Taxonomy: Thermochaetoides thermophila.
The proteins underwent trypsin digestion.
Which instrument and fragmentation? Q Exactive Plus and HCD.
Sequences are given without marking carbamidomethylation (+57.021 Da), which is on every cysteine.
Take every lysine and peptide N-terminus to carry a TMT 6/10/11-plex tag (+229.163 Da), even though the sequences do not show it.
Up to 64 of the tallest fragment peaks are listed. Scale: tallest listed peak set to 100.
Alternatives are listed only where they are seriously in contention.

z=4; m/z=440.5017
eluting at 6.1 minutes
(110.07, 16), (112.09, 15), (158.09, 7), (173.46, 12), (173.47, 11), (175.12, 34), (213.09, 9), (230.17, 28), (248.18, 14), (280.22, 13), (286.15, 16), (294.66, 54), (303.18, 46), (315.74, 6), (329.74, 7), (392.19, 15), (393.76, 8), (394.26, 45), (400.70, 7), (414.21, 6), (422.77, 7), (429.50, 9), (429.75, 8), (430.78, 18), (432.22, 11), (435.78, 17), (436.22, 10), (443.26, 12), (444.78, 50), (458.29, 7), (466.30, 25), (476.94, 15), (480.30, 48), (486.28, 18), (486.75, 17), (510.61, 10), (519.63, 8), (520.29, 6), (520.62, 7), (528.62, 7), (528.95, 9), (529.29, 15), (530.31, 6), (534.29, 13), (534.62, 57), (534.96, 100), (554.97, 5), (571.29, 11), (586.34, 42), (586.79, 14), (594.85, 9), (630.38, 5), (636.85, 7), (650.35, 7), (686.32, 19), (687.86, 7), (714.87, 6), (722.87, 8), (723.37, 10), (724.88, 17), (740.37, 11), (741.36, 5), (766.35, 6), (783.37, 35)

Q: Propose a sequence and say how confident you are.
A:
1) KAETAPDREQR - 99%

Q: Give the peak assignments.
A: y1 175.12, y2 303.18, y3 432.22, y4++ 294.66, y6++ 400.70, y7++ 436.22, y8++ 486.75, y10++ 586.79, b2++ 329.74, b3++ 394.26, b4++ 444.78, b5++ 480.30, b7++ 586.34, b8+++ 443.26, b9+++ 486.28, y1-NH3 158.09, y2-NH3 286.15, y3-H2O 414.21, y4-NH3 571.29, y5-NH3 686.32, y6-NH3 783.37, y6-NH3++ 392.19, b4-H2O++ 435.78, PD internal 213.09, Imm-R-NH3 112.09, cleaved tag 230.17

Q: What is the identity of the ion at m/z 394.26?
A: m/z 394.26 corresponds to b3++, i.e. the first 3 residues (KAE), charge 2+.